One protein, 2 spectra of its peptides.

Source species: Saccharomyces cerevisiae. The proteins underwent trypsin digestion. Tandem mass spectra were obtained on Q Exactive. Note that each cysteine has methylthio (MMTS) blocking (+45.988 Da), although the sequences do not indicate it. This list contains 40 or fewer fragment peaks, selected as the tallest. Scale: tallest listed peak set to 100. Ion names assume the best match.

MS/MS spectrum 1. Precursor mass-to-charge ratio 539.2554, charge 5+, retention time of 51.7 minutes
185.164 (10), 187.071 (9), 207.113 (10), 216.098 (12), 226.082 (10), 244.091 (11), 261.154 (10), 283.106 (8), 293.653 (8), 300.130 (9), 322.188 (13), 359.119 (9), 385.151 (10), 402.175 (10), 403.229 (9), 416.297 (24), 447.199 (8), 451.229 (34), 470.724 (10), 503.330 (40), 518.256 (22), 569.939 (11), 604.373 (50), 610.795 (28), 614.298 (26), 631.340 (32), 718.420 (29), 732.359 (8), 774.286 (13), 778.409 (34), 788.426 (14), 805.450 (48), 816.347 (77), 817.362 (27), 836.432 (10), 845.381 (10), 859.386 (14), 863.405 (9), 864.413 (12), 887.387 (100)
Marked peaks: 416.30 is y3; 503.33 is y4; 604.37 is y5; 718.42 is y6; 805.45 is y7; 403.23 is y7++; 610.80 is y11++; 732.36 is y13++; 322.19 is b3; 451.23 is b4; 614.30 is b5; 816.35 is b7; 887.39 is b8; 788.43 is y7-NH3; 845.38 is y15-NH3++; 187.07 is int DA; 216.10 is int QS; 226.08 is int NE-H2O; 244.09 is int NE; 359.12 is int NED
Candidate: ALHEYSDAVNEDKGDDQSNTSLKR
Assignment confidence: very strong
Likely also present: GNQFLQENK, charge 2, m/z 539.27; its peaks: 261.15 is y2; 300.13 is b3; 447.20 is b4; 518.26 is y4; 631.34 is y5; 778.41 is y6

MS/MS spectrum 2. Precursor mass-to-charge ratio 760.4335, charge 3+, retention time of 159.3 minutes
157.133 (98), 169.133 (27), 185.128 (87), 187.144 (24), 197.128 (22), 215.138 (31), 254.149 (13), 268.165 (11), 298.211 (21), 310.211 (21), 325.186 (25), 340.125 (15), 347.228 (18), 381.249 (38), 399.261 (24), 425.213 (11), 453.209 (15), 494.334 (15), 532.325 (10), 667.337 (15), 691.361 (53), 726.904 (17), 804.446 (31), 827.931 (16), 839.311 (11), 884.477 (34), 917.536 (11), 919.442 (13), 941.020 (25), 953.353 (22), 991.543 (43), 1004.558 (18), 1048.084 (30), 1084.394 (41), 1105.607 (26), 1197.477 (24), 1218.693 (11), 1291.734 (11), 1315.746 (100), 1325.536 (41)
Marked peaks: 347.23 is y3; 691.36 is y6; 804.45 is y7; 917.54 is y8; 1004.56 is y9; 1105.61 is y10; 1218.69 is y11; 1315.75 is y12; 726.90 is y13++; 827.93 is y15++; 884.48 is y16++; 941.02 is y17++; 991.54 is y18++; 1048.08 is y19++; 185.13 is b2; 298.21 is b3; 399.26 is b4; 381.25 is b4-H2O; 494.33 is b5-H2O; 157.13 is a2; 187.14 is int LT-CO; 197.13 is int LT-H2O; 215.14 is int LT; 340.13 is int SDH; 453.21 is int LSDH
Candidate: ALLTLLSDHPLTSLISQESIK
Assignment confidence: very strong

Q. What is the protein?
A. SRP-independent targeting protein 1 (SND1, Q04007).

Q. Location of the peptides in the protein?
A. ALLTLLSDHPLTSLISQESIK (263-283), ALHEYSDAVNEDKGDDQSNTSLKR (284-307).

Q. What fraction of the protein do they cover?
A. Of 877 residues, they cover 45 (5%).